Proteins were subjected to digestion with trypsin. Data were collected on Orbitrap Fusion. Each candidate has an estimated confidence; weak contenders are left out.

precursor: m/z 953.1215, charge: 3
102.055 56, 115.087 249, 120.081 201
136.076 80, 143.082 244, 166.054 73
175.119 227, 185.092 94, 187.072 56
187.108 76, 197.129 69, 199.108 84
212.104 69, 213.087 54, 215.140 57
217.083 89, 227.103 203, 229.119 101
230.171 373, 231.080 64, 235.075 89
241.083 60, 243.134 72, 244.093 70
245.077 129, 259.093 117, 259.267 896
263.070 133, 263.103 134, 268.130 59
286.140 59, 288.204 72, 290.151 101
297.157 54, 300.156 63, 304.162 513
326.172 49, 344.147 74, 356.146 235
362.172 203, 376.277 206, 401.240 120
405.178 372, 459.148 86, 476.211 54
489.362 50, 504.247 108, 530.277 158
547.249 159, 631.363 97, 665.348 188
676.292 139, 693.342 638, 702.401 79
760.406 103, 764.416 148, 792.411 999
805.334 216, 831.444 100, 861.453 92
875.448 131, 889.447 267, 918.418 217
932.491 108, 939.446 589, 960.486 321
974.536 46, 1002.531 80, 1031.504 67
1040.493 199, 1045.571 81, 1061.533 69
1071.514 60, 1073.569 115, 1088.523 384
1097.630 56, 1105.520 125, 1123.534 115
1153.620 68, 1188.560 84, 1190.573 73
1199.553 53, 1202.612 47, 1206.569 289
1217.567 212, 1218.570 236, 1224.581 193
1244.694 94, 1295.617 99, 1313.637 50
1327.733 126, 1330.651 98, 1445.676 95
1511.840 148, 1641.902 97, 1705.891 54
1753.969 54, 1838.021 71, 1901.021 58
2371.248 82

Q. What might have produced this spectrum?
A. (+229.16)-EGNYVM(+15.99)TTTAVDIEGLLEEAGDER
How sure: 99%

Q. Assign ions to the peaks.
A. y1 = 175.119 | y2 = 304.162 | y4 = 476.211 | y5 = 547.249 | y6 = 676.292 | y7 = 805.334 | y8 = 918.418 | y9 = 1031.504 | y10 = 1088.523 | y11 = 1217.567 | y12 = 1330.651 | y13 = 1445.676 | b3 = 530.277 | b4 = 693.342 | b5 = 792.411 | b6 = 939.446 | b7 = 1040.493 | b10 = 1313.637 | y11-H2O = 1199.553 | b6-CH4SO = 875.448 | b8-H2O = 1123.534 | b9-H2O = 1224.581 | b10-H2O = 1295.617 | a4 = 665.348 | a5 = 764.416 | internal-AGD = 244.093 | internal-AVD = 286.140 | internal-IEG = 300.156 | Imm-E = 102.055 | Imm-Y = 136.076 | cleaved tag = 230.171 | y11 13C = 1218.570

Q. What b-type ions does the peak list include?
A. b3, b4, b5, b6, b7 and b10.

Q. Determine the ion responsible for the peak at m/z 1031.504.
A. Ion y9 is the peak at m/z 1031.504: the last 9 residues (LLEEAGDER), charge 1+.

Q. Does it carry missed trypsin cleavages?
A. None were missed.

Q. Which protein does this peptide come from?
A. Catechol-2,3-dioxygenase (catE, P54721), residues 137 to 160.